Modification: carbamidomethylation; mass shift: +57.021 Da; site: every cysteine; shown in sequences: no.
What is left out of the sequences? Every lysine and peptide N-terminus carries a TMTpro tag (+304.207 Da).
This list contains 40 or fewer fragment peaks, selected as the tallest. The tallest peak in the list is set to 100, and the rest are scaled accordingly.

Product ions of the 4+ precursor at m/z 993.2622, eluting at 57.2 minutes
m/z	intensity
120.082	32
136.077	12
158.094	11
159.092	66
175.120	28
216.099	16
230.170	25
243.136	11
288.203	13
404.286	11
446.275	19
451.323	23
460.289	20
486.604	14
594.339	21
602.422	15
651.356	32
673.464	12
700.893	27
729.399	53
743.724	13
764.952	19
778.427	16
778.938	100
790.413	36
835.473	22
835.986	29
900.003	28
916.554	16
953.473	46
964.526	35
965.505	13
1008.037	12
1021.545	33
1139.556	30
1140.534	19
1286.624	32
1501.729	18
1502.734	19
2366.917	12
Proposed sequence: GDDKYNVGVIEENWQLSQFWYSQDTALR, 0.99
Mods: only the fixed ones
Elemental formula: C167[13C]14H267N41[15N]4O55
Theoretical neutral mass: 3968.9830 Da
Cleavages seen: 17 of 27
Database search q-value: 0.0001
Source protein: EEF1A lysine methyltransferase 1 (Eef1akmt1, Q9CY45)
Organism: Mus musculus
Residues whose order the peaks leave open: G1-Y5, W14-L16, S17-Q18, S22-D24, T25-A26
Peak identities: b9++ = 778.94; imm(W) = 159.09; b8++ = 729.40; y8 = 953.47; y7 = 790.41; b12++ = 964.53; b13++ = 1021.55; imm(F) = 120.08; b6++ = 651.36; y10 = 1286.62; y9 = 1139.56; b11++ = 900.00; y1 = 175.12; b7++ = 700.89; b10++ = 835.47; b5++ = 594.34; y4 = 460.29; y12 M+1 = 1502.73; y12 = 1501.73; internal SQ = 216.10; y2 = 288.20; imm(Y) = 136.08; internal IE = 243.14; y1-NH3 = 158.09

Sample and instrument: The analysed material came from Mus musculus. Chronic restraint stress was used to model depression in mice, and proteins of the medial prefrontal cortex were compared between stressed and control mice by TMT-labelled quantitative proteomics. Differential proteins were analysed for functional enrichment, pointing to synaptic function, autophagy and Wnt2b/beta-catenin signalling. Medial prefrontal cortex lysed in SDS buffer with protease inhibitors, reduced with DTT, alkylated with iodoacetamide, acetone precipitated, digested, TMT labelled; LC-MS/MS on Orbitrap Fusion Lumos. Recorded for this sample: material: medial prefrontal cortex. The peptides come from proteins digested with trypsin. The instrument used was Orbitrap Fusion Lumos.